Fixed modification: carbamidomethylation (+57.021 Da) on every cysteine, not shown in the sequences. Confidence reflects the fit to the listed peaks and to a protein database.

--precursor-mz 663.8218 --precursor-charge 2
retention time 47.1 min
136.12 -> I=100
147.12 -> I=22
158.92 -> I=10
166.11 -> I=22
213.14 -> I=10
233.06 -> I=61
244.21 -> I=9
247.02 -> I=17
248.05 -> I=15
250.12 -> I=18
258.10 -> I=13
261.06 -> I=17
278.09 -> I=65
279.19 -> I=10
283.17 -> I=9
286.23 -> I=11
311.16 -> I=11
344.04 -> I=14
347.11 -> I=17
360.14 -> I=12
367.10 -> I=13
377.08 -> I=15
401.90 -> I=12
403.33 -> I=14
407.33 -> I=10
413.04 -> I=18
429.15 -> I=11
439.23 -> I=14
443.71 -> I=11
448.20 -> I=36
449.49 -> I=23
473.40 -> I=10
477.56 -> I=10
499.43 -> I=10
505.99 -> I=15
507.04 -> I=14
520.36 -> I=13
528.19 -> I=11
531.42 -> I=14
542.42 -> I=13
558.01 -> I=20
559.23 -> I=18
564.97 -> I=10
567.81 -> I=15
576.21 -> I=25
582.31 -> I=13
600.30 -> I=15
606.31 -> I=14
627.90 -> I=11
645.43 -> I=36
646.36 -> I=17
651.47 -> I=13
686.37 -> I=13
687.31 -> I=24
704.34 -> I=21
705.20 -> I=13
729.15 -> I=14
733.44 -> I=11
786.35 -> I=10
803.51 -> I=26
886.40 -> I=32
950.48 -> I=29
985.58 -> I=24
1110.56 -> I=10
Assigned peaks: 147.12 y1 +K, 347.11 y3 +AE, 448.20 y4 +T, 576.21 y5 +Q, 704.34 y6 +Q, 803.51 y7 +V, 950.48 y8 +M(ox), 582.31 y10(2+) +NV, 278.09 b2 +YN, 377.08 b3 +V, 258.10 y2-H2O, 686.37 y6-H2O, 687.31 y6-NH3, 786.35 y7-NH3, 261.06 b2-NH3, 360.14 b3-NH3, 606.31 b5-NH3, 250.12 a2
Proposed sequence: YNVM(ox)VQQTAEK
Reliability: 99%
Modified residues: oxidation on M4 | Monoisotopic mass: 1325.6286 Da | Mass error: +0.4 ppm | Backbone bonds with an ion: 9 of 10 | Source protein: Uncharacterized protein (LOC101253428, A0A3Q7F878) | Residues: 189-199 | Observed mass: 1325.629 Da

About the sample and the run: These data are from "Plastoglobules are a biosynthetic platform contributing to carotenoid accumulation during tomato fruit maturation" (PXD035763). Source organism: Solanum lycopersicum. Experimental condition: strain: Micro-Tom; material: fruit plastoglobules. Protein digestion was performed with trypsin. Instrument = Orbitrap Exploris 480. Low-resolution MS/MS; allow 0.5 m/z on fragment masses.